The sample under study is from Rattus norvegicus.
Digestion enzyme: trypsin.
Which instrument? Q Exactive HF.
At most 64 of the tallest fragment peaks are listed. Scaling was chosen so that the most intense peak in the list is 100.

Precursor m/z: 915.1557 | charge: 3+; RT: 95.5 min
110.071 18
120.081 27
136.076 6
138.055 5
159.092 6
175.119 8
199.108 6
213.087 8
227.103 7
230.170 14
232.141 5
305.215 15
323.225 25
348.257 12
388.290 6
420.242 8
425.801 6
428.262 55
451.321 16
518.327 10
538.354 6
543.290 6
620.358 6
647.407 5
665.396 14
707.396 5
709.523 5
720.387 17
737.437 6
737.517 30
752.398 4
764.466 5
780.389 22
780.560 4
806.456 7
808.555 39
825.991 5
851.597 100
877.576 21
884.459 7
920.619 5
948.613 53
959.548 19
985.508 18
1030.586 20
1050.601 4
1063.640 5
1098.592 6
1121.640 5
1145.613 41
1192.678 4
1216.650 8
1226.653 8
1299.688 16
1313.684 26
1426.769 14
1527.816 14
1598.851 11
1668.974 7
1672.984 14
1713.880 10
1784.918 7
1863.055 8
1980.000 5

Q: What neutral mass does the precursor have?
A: Take the m/z, subtract 1.00728, multiply what remains by 3, and you get 2742.445 Da.

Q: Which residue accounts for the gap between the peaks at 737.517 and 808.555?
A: Gap of 71.038 observed, consistent with residue mass 71.037 for alanine (A).

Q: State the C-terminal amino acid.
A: R = arginine.

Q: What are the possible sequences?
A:
1) [TMTpro]-K[TMTpro]AC[Trioxidation]ADATLSQITNNIDPVGR (prob. 0.90)

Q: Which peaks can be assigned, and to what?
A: [(175.12, "y1"), (213.09, "internal DP"), (232.14, "y2"), (305.22, "cleaved tag"), (428.26, "y4"), (543.29, "y5"), (709.52, "a1"), (737.52, "b1"), (780.56, "a2"), (808.56, "b2"), (884.46, "y8"), (959.55, "b3"), (985.51, "y9"), (1030.59, "b4"), (1098.59, "y10"), (1145.61, "b5"), (1216.65, "b6"), (1226.65, "y11"), (1299.69, "b7-18"), (1313.68, "y12"), (1426.77, "y13"), (1527.82, "y14"), (1598.85, "y15"), (1713.88, "y16"), (1784.92, "y17")]

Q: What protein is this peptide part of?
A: Guanine nucleotide-binding protein G(I)/G(S)/G(T) subunit beta-1 (Gnb1, P54311), residues 23 to 42; number of other genes with the same peptide: 1.